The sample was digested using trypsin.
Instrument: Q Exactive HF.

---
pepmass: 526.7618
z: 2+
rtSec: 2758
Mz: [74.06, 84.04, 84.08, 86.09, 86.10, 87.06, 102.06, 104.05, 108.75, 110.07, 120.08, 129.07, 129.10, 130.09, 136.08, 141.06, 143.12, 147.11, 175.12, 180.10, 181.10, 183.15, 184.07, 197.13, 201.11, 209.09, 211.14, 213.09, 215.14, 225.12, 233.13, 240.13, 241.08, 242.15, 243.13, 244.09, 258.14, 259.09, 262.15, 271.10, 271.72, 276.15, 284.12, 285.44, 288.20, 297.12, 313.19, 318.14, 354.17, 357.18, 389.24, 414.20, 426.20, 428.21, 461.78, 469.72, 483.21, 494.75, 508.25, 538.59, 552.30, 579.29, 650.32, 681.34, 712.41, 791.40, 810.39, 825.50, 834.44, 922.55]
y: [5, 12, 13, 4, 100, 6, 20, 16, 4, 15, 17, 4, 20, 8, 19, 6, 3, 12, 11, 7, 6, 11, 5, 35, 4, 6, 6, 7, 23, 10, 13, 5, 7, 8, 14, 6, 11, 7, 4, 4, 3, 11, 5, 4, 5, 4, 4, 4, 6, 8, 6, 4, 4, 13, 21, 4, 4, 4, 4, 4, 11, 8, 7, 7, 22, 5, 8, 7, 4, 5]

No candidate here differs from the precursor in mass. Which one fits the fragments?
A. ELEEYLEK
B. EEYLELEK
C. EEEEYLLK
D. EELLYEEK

Best fit: A
The counts of b and y ions that match are 7 for A, 4 for B, 2 for C and 4 for D.

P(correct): 99%
What each peak is:
84.04	imm E-H2O
84.08	imm K-NH3
86.10	imm L/I
102.06	a1
129.10	y1-H2O
130.09	y1-NH3
136.08	imm Y
147.11	y1
215.14	a2
225.12	b2-H2O
243.13	b2
258.14	y2-H2O
276.15	y2
354.17	b3-H2O
389.24	y3
483.21	b4-H2O
552.30	y4
681.34	y5
810.39	y6